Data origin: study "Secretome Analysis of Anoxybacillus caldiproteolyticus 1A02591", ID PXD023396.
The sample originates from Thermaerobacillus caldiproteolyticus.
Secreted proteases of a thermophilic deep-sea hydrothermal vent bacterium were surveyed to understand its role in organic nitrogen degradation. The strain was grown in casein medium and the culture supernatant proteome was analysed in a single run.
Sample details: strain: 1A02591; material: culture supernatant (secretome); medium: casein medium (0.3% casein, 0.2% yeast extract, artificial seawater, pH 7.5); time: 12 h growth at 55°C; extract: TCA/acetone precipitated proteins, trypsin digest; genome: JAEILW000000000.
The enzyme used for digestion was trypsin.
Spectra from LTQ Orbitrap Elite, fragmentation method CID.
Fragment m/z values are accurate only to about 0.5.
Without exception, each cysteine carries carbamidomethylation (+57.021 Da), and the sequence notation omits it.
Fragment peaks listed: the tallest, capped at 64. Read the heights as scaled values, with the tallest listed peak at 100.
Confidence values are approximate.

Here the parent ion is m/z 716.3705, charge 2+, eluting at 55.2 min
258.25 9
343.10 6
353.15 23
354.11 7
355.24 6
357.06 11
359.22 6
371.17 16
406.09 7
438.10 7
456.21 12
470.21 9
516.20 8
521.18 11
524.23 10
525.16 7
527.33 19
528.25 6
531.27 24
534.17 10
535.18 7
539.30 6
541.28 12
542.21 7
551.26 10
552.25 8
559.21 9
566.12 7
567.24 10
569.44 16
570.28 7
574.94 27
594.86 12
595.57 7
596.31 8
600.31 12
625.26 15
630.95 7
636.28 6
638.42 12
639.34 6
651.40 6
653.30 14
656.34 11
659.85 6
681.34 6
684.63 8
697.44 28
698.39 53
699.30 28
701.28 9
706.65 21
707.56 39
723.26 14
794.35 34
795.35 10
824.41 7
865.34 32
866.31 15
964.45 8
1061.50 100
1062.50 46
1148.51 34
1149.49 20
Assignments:
406.09,y4
521.18,y5 +D
636.28,y6 +D
723.26,y7 +S
794.35,y8 +A
865.34,y9 +A
964.45,y10 +V
1061.50,y11 +P
531.27,y11(2+)
1148.51,y12 +S
574.94,y12(2+)
659.85,y14(2+) +GI
371.17,b4
567.24,b6 +PV
638.42,b7 +A
353.15,b4-H2O
539.30,a6
681.34,a8
707.56,precursor-H2O(2+)
354.11,b4-H2O iso1
639.34,b7 iso1
795.35,y8 iso1
866.31,y9 iso1
1062.50,y11 iso1
1149.49,y12 iso1
Likeliest peptide: IGISPVAASDDGTTK, near certain, 99%
Mods: none
Molecular formula: C60H102N16O24
Calculated monoisotopic mass: 1430.7253 Da
Matched intensity: 53%
Cleavages seen: 10 of 14
Source protein: Uroporphyrinogen-III synthase (HNR31_002728, A0A7W0C0U9)
Taxon: Thermaerobacillus caldiproteolyticus
Neutral mass: 1430.726 Da